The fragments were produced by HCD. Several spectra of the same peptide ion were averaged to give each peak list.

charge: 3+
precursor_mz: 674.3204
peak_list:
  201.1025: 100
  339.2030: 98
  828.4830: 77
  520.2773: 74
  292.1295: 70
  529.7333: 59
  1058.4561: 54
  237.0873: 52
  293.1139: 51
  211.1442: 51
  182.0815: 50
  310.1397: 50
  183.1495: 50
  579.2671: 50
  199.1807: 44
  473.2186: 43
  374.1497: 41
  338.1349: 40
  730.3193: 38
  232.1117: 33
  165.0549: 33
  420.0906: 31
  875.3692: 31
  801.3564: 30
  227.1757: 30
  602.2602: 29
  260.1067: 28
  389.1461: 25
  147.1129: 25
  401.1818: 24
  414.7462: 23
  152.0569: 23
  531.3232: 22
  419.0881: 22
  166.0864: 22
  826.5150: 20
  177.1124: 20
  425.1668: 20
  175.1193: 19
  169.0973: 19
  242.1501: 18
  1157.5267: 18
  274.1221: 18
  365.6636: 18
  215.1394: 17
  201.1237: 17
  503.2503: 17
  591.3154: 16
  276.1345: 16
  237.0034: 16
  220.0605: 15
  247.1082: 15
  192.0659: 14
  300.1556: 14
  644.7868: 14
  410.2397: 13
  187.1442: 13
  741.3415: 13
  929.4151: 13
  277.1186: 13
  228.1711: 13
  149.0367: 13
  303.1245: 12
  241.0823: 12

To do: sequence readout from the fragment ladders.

The uncharged mass of the precursor at m/z 674.3204 (3+) is 2019.939 Da.

y ladder (C-terminus first), start = water + proton (19.018):
y1 182.0815: +163.0637 = Y
y2 310.1397: +128.0582 = Q
y4 520.2773: +210.1376 = a gap, perhaps L/I + P
y5 591.3154: +71.0381 = A
Beyond the last y ion, up to the whole peptide (MH+): 1429.63 = a stretch of undetermined residues

Beginning at a proton (1.007), read the b ions from the N-terminus:
b2 260.1067: +259.0994 = a gap, perhaps C + R, or M + Q
b3 374.1497: +114.0430 = N
b4 473.2186: +99.0689 = V
b5 602.2602: +129.0416 = E
b6 730.3193: +128.0591 = Q
b7 801.3564: +71.0371 = A
b8 929.4151: +128.0587 = Q
b9 1058.4561: +129.0410 = E
b10 1157.5267: +99.0706 = V

b 1157.5267 plus y 591.3154 differs from the neutral mass plus two protons by 273.11 = a gap, perhaps S + W

Result: [259.0994 Da]NVEQAQEV[273.11 Da]A[210.1376 Da]QY, incomplete where a mass is shown.

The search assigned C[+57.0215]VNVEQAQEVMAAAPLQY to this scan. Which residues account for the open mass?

- C[+57.0215]V: calculated 259.099, observed 259.0994
- MAA: calculated 273.115, observed 273.11
- PL: calculated 210.137, observed 210.1376
The whole peptide comes to 2019.939 Da, against 2019.939 measured.

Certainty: 0.99
Matched peaks:
182.0815,y1
232.1117,a2
260.1067,b2
274.1221,internal MAA
292.1295,y2-H2O
293.1139,y2-NH3
310.1397,y2
339.2030,internal PLQ
374.1497,b3
410.2397,internal APLQ
473.2186,b4
503.2503,y4-NH3
520.2773,y4
591.3154,y5
602.2602,b5
730.3193,b6
801.3564,b7
929.4151,b8
1058.4561,b9
1157.5267,b10